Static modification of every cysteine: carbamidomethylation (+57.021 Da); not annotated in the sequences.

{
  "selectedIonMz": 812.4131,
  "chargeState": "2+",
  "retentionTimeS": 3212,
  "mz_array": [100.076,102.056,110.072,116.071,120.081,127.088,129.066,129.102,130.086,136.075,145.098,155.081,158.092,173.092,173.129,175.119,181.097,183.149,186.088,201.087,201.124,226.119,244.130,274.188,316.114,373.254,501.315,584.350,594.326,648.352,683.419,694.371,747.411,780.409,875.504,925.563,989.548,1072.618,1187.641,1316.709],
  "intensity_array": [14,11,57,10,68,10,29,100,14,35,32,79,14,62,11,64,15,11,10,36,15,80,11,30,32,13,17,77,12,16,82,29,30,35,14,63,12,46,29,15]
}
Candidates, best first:
1. ATAEDFNKVM(ox)QVVR (99%)
Modified residues: oxidation on M10
Mass error: +1.8 ppm
Intensity explained: 66%
Cleavages seen: 10 of 13
Taxon: Homo sapiens
Residues the ladder does not order: A1-T2, E4-F6
Identified fragments:
102.056 Imm-E
120.081 Imm-F
145.098 a2
155.081 b2-18
158.092 y1-17
173.092 b2
175.119 y1
201.087 AE internal
226.119 b3-18
244.130 b3
274.188 y2
316.114 AED internal
373.254 y3
501.315 y4
584.350 y5-64
648.352 y5
683.419 y6-64
747.411 y6
780.409 prec-64(2+)
875.504 y7
925.563 y8-64
989.548 y8

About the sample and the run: Sample organism: Homo sapiens. Recorded for this sample: material: primary fibroblasts; treatment: untreated control; extract: nuclear protein fraction; method: LC-MS/MS Q Exactive, data-dependent, label-free. The digesting enzyme was trypsin. Ion dissociation was performed by HCD.